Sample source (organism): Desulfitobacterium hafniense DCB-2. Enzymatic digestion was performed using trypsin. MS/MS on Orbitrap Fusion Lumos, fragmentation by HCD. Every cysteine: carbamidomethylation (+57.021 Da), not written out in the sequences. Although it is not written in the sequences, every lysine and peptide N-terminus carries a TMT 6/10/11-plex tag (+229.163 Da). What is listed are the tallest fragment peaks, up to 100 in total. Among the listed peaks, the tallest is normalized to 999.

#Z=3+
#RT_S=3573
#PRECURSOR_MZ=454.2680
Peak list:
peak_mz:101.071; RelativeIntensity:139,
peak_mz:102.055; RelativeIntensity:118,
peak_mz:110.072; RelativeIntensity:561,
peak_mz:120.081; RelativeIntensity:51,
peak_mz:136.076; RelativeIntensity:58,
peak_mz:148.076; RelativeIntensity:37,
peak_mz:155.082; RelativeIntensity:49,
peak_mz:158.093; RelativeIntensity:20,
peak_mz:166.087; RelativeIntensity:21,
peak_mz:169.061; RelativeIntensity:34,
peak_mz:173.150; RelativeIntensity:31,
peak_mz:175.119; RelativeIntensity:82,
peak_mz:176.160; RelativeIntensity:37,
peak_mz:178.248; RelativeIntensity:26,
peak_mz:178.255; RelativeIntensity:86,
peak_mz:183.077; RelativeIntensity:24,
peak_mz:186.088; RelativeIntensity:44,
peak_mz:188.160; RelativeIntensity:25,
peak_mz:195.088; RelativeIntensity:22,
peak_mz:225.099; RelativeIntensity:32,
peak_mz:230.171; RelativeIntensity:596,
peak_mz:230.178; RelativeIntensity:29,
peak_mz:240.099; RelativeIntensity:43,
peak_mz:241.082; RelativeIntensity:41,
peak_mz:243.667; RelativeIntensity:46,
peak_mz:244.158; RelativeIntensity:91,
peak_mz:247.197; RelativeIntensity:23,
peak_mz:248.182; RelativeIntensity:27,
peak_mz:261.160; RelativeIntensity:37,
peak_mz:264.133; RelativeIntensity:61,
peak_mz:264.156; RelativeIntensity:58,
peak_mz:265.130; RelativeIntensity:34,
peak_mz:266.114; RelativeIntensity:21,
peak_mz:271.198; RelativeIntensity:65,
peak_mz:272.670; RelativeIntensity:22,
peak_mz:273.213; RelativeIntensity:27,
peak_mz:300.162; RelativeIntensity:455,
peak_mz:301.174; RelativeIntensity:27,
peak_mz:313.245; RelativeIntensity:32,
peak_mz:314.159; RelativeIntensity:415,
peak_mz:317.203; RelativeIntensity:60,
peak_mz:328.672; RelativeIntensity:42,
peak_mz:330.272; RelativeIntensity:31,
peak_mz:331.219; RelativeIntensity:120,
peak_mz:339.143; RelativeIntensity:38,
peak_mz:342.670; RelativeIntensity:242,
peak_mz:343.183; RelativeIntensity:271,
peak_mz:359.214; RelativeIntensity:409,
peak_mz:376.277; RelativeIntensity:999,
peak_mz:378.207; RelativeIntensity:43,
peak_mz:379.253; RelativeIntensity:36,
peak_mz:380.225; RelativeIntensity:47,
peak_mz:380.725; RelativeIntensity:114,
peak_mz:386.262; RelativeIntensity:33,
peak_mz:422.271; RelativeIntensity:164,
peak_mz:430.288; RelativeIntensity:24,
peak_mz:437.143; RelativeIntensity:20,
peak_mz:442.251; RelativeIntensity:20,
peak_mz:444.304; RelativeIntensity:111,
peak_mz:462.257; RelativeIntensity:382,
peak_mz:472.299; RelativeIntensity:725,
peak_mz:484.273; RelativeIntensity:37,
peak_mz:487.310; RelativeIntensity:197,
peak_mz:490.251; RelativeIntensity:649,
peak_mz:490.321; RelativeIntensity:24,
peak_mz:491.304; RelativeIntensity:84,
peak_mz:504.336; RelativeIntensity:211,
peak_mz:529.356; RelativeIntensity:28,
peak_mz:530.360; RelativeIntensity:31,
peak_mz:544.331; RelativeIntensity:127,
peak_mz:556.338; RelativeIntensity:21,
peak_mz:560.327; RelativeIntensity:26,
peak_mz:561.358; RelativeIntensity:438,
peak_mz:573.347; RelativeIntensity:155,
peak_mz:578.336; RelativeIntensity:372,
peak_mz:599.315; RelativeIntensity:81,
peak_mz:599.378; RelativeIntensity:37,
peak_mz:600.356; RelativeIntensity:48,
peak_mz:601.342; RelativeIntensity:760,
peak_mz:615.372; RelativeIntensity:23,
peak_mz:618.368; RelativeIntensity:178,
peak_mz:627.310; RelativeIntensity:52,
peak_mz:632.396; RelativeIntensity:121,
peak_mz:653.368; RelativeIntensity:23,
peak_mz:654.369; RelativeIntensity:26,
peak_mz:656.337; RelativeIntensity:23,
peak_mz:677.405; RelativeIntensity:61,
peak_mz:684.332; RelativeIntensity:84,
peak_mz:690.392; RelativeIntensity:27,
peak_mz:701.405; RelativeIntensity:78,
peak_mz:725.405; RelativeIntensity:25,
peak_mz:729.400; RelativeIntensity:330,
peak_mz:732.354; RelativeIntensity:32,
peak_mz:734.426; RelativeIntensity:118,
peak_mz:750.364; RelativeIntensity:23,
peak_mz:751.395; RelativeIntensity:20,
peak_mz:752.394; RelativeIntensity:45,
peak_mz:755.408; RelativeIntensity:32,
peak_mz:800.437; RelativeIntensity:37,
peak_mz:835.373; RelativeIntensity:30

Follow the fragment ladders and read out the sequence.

Taking the precursor at m/z 454.2680 with its charge of 3+, we get a neutral mass of 1359.782 Da.

y ladder, read from the C-terminal end, beginning with water plus a proton (19.018):
y1 376.277: +357.259 = K(+229.16)
y2 504.336: +128.059 = Q
y3 561.358: +57.022 = G
y4 632.396: +71.038 = A
Subtracting the last y ion from MH+: 728.39 = a gap (residues unknown)

b series from the N-terminal end, starting value H+ (1.007):
b1 359.214: +358.207 = E with the terminal +229.16
b2 472.299: +113.085 = L/I
b3 601.342: +129.043 = E
b4 729.400: +128.058 = Q
b5 800.437: +71.037 = A
Between the last b ion and the whole peptide (MH+ - H2O): 542.34 = a gap (residues unknown)

The peptide matched here is ELEQAGQK; its mass is calculated as 1359.776 Da. The steps do not tell L from I, so the letters chosen there are not shown by the ladders.

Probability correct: 0.99
Annotated peaks: y1 376.277, b3 601.342, b2 472.299, intact tag 230.171, y3 561.358, b1 359.214, b4 729.400, y2 504.336, y2-NH3 487.310, a3 573.347, immonium Q 101.071, y3-NH3 544.331, y4 632.396, a1 331.219, immonium E 102.055, a2 444.304, y2-NH3²⁺ 244.158, a4 701.405, internal-GQ 186.088, b5 800.437, y4-NH3 615.372, y3-NH3²⁺ 272.670, internal-GQ-CO 158.093